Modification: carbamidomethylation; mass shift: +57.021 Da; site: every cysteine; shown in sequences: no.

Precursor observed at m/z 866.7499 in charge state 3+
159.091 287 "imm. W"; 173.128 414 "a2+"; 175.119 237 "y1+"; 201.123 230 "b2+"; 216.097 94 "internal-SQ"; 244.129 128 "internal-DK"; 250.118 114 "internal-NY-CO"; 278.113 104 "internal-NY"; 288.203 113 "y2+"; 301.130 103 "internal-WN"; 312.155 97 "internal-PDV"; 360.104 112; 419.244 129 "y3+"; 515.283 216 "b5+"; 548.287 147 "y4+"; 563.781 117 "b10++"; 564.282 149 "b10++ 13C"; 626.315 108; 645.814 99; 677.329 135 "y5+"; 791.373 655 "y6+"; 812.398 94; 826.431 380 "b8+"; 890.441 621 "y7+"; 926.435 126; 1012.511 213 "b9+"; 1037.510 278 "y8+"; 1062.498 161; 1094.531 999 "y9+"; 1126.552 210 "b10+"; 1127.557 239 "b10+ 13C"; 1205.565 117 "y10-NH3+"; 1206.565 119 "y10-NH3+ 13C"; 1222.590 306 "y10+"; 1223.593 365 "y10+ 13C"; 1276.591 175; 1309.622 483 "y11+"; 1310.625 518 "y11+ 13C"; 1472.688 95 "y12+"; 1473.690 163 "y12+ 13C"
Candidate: TVDKAPDVWNYSQGFVNEEMIR
Certainty: 99%
Molecular formula: C115H172N30O37S

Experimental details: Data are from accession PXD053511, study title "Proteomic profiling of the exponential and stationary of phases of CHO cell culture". Derived from Cricetulus griseus. Sample details: strain: CHO-K1GS (non-antibody producing); material: cell pellet; medium: CD FortiCHO with 4 mM L-glutamine; treatment: cycloheximide before harvest; dose: 100 µg/ml for 5 min; time: 96 h (exponential phase). The digestion used trypsin. Acquisition details: instrument Orbitrap Eclipse, fragmentation HCD.